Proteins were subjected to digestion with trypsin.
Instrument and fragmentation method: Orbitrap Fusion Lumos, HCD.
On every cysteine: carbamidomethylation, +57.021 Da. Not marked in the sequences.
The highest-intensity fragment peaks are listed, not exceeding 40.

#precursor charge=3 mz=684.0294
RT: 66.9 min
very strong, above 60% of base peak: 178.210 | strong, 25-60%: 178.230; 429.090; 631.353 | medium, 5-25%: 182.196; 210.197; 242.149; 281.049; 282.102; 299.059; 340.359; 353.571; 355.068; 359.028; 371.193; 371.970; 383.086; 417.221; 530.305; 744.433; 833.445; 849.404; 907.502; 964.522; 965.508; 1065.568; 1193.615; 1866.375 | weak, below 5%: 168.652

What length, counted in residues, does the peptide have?
17 amino acid residues.

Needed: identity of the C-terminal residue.
That is arginine (R).

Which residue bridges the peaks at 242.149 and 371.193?
They sit 129.044 apart, and that matches glutamate (E) (residue mass 129.043).

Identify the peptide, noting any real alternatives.
LQEIMK(gg)QTGYLTIGGQR (99%)

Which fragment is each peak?
417.221 y4, 530.305 y5, 631.353 y6, 744.433 y7, 907.502 y8, 964.522 y9, 1065.568 y10, 242.149 b2, 371.193 b3

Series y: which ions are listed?
y4, y5, y6, y7, y8, y9 and y10.

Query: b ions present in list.
b2 and b3.

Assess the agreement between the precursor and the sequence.
The m/z calculates to 684.0298, so the error is -0.7 ppm.

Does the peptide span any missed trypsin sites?
It has none.